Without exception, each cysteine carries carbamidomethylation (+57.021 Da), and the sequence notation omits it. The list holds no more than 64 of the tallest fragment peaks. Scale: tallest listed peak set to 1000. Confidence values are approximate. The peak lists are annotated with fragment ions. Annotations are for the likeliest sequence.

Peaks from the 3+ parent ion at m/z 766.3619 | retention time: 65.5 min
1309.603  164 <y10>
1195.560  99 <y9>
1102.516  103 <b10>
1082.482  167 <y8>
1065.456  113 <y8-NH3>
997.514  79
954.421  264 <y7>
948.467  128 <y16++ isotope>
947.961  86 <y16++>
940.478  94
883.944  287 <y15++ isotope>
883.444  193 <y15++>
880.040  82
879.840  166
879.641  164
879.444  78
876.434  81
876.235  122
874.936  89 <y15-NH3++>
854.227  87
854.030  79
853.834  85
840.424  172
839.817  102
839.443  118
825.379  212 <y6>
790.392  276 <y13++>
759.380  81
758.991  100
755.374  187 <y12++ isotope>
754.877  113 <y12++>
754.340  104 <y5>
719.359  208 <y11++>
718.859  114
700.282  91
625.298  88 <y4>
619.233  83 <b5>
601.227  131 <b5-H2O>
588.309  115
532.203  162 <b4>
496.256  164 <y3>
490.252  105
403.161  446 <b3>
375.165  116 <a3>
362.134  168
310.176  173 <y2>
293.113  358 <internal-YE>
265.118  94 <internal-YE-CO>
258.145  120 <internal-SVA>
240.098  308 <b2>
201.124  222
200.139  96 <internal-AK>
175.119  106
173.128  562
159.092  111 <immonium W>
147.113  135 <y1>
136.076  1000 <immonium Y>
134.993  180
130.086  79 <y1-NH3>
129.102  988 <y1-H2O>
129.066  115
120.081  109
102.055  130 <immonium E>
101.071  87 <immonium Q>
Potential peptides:
#1 (-17.03)-QQYESVAAKNLQEAEEWYK	99%
Elemental formula: C103H149N25O35
Calculated monoisotopic mass: 2296.0648 Da
Mass error: -0.4 ppm
Backbone bonds with an ion: 17 of 18
Protein: Vimentin (VIM, P08670)
Neutral mass: 2296.064 Da
Order not shown by the fragments: Q1-Q2

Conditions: The sample was prepared from Homo sapiens. Protease for the digest: trypsin. Fragmentation was done with HCD.